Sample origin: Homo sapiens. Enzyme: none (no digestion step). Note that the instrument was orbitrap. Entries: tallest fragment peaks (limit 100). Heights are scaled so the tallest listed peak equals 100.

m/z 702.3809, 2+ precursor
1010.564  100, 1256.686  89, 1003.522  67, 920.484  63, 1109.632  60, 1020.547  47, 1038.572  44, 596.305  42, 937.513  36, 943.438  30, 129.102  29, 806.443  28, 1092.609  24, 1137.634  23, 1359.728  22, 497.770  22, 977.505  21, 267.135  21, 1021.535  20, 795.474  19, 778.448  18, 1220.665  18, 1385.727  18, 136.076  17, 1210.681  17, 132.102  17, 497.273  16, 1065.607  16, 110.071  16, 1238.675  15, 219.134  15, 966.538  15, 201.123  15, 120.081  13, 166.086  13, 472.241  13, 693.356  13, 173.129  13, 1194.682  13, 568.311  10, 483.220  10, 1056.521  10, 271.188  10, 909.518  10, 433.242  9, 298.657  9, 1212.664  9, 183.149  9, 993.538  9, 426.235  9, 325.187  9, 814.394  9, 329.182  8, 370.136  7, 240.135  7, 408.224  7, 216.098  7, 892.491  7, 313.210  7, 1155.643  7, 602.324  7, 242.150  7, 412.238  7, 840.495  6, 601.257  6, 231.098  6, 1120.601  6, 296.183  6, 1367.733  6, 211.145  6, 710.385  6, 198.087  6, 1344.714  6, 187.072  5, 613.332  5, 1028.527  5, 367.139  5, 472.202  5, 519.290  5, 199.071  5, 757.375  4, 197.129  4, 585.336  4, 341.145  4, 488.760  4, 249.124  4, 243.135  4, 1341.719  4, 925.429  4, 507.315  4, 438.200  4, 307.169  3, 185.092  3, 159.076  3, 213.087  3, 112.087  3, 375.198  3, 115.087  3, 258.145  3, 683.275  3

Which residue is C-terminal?
Phenylalanine (F).

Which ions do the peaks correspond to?
166.086 y1 +F; 267.135 y2 +T; 313.210 b2 +RR; 613.332 b4 +HY; 710.385 b5 +P; 412.238 b6++ +L; 937.513 b7 +N; 1137.634 b9 +TV; 1238.675 b10 +T; 249.124 y2-H2O; 296.183 b2-NH3; 433.242 b3-NH3; 596.305 b4-NH3; 693.356 b5-NH3; 806.443 b6-NH3; 920.484 b7-NH3; 1020.547 b8-H2O; 1021.535 b8-NH3; 1120.601 b9-NH3; 1220.665 b10-H2O; 585.336 a4; 909.518 a7; 1109.632 a9; 1210.681 a10; 325.187 internal PLN; 329.182 internal LNT; 426.235 internal PLNT; 110.071 imm H; 112.087 imm R-NH3; 120.081 imm F; 136.076 imm Y

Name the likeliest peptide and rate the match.
1) RRHYPLNTVTF, very high

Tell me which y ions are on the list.
y1 and y2.

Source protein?
Tensin-1 (TNS1, Q9HBL0), residues 1762 to 1772.